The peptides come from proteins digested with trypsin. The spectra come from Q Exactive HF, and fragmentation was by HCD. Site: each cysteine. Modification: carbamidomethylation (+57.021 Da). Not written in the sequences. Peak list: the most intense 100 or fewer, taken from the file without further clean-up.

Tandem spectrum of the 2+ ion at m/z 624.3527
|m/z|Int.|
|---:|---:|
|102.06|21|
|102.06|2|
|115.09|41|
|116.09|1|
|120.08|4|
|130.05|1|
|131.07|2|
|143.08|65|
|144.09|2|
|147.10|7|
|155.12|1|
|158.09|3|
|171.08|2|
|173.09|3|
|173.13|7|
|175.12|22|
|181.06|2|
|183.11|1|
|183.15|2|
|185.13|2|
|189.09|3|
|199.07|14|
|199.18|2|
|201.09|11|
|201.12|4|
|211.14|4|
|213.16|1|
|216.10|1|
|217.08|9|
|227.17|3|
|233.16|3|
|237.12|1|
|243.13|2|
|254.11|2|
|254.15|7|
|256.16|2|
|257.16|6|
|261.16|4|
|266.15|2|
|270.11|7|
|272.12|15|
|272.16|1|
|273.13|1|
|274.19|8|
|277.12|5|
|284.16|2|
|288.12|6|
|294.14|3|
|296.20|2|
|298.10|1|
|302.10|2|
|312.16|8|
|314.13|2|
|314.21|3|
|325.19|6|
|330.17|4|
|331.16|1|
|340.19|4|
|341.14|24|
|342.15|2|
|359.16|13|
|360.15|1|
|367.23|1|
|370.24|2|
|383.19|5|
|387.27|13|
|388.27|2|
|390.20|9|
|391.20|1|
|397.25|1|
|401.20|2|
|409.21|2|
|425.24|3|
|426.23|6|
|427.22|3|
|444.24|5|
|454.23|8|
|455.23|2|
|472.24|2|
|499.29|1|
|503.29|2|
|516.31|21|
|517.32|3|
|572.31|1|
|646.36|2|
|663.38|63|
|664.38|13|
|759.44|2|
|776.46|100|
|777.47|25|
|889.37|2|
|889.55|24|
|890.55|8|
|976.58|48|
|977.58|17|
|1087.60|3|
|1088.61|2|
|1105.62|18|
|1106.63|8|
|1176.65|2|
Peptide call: AAESILFEIVR
Probability: 0.99
Mods: none | Monoisotopic mass: 1246.6921 Da | Intensity explained: 89% | Bond coverage: 9 of 10 | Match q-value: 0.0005 | Residues the ladder does not order: none
Peak assignments: 175.12: y1; 274.19: y2; 387.27: y3; 516.31: y4; 663.38: y5; 776.46: y6; 889.55: y7; 976.58: y8; 1105.62: y9; 143.08: b2; 272.12: b3; 359.16: b4; 472.24: b5; 158.09: y1-NH3; 257.16: y2-NH3; 370.24: y3-NH3; 499.29: y4-NH3; 646.36: y5-NH3; 759.44: y6-NH3; 1087.60: y9-H2O; 254.11: b3-H2O; 341.14: b4-H2O; 454.23: b5-H2O; 115.09: a2; 331.16: a4; 444.24: a5; 173.09: int(AE-CO); 173.13: int(SI-CO); 183.11: int(SI-H2O); 189.09: int(ES-CO); 199.07: int(ES-H2O); 199.18: int(IL-CO); 201.09: int(AE); 201.12: int(SI); 213.16: int(IV); 217.08: int(ES); 227.17: int(IL); 233.16: int(LF-CO); 243.13: int(EI); 261.16: int(LF); 270.11: int(AES-H2O); 277.12: int(FE); 288.12: int(AES); 296.20: int(SIL-H2O); 312.16: int(ESI-H2O); 314.21: int(SIL); 330.17: int(ESI); 390.20: int(LFE); 401.20: int(AESI); 503.29: int(ILFE); 102.06: E immonium; 120.08: F immonium; 116.09: a2 M+1; 144.09: b2 M+1; 273.13: b3 M+1; 342.15: b4-H2O M+1; 388.27: y3 M+1; 391.20: int(LFE) M+1; 455.23: b5-H2O M+1; 517.32: y4 M+1; 664.38: y5 M+1; 777.47: y6 M+1; 890.55: y7 M+1; 977.58: y8 M+1; 1088.61: y9-H2O M+1; 1106.63: y9 M+1